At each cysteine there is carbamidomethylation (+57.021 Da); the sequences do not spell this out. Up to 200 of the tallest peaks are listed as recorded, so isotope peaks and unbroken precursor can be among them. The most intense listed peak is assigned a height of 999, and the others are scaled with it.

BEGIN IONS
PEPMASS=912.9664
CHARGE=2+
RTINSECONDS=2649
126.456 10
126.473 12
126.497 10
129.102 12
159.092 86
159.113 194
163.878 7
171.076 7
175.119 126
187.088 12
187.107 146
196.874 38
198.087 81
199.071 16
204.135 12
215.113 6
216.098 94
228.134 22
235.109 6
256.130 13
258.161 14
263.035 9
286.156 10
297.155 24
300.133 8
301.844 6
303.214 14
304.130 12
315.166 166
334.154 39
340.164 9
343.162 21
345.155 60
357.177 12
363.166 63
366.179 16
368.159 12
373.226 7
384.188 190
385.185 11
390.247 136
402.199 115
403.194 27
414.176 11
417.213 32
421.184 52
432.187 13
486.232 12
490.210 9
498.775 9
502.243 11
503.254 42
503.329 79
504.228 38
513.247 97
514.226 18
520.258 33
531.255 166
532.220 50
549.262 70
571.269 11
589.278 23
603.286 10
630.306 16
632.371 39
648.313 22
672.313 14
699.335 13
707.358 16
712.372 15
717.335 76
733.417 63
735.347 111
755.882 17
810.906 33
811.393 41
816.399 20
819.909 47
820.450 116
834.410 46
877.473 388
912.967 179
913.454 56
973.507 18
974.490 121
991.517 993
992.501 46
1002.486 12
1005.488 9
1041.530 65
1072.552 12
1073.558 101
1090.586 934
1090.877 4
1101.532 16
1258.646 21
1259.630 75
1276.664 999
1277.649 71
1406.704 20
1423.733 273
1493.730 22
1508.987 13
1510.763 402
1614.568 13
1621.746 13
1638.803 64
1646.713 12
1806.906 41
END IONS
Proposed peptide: SVQSFWVNGSTEISKR (prob. 99%)
PTMs: none | Calculated mass: 1823.9166 Da | Mass error: +0.9 ppm | Intensity explained: 86% | Bond coverage: 14 of 15 | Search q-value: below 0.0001 | Order taken from the database: S1-V2
Ions assigned: 159.09: W immonium, 159.11: a2+, 175.12: y1+, 187.11: b2+, 198.09: internal QS-H2O, 216.10: internal QS, 228.13: internal VQ, 235.11: internal SF, 258.16: internal WV-CO, 286.16: internal WV, 297.16: b3-H2O+, 303.21: y2+, 315.17: b3+, 334.15: internal FW, 345.16: internal QSF-H2O, 363.17: internal QSF, 384.19: b4-H2O+, 390.25: y3+, 402.20: b4+, 421.18: internal SFW, 503.33: y4+, 520.26: internal SFWV, 531.26: b5-H2O+, 549.26: b5+, 632.37: y5+, 712.37: y12++, 717.34: b6-H2O+, 733.42: y6+, 735.35: b6+, 755.88: y13++, 810.91: y14-H2O++, 811.39: y14-NH3++, 816.40: b7-H2O+, 819.91: y14++, 820.45: y7+, 834.41: b7+, 877.47: y8+, 912.97: p++, 973.51: y9-H2O+, 974.49: y9-NH3+, 991.52: y9+, 1005.49: b9+, 1073.56: y10-NH3+, 1090.59: y10+, 1258.65: y11-H2O+, 1259.63: y11-NH3+, 1276.66: y11+, 1406.70: y12-NH3+, 1423.73: y12+, 1493.73: y13-NH3+, 1510.76: y13+, 1638.80: y14+

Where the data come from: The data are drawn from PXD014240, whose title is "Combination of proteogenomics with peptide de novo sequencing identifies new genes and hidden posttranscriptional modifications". Sample source (organism): Sordaria macrospora. Experimental condition: strain: R19027 (wild type); genotype: wild type; genome: PRJNA391581; material: mycelium; time: 7 days; medium: BMM liquid medium; method: trypsin digestion, pH 8. The proteins underwent trypsin digestion.